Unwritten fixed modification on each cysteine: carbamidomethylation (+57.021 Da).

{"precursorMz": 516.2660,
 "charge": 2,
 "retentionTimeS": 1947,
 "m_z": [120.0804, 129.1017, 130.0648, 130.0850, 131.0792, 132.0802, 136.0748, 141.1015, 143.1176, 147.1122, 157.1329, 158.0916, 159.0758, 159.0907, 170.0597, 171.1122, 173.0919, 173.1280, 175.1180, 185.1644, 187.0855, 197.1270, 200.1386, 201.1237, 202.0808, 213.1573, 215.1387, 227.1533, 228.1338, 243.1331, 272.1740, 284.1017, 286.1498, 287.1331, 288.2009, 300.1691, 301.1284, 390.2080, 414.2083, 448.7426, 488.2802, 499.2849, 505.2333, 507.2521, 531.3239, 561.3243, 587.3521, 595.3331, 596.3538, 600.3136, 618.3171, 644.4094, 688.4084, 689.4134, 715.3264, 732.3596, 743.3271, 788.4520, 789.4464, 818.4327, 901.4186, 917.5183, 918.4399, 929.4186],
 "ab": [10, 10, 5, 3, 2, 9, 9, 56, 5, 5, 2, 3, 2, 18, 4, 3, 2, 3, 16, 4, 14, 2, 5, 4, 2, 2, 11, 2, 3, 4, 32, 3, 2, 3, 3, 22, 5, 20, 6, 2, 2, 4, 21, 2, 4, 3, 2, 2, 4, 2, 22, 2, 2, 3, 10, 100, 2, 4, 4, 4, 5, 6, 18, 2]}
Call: LWNIDSQR [confident, 99%]
Modifications: none
Theoretical neutral mass: 1030.5196 Da
Precursor error: -2.1 ppm
Backbone bonds with an ion: 6 of 7
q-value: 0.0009
From protein: Autophagic-related protein 16.2 (atg-16.2, Q09406)
Fragment matches: 732.36 [y_6+], 272.17 [a_2+], 300.17 [b_2+], 618.32 [y_5+], 505.23 [y_4+], 390.21 [y_3+], 918.44 [y_7+], 159.09 [immonium W], 175.12 [y_1+], 715.33 [y_6-NH3+], 414.21 [b_3+], 200.14 [int(NI-CO)], 301.13 [int(WN)], 901.42 [y_7-NH3+], 228.13 [int(NI)], 158.09 [y_1-NH3+], 286.15 [y_2-NH3+]

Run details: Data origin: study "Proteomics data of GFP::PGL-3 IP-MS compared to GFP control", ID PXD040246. Material from Caenorhabditis elegans was analysed. Experimental condition: material: embryos; treatment: heat stress (26 °C); extract: GFP-Trap immunoprecipitation. Cleavage enzyme: trypsin. These are HCD spectra acquired on Orbitrap Exploris 480.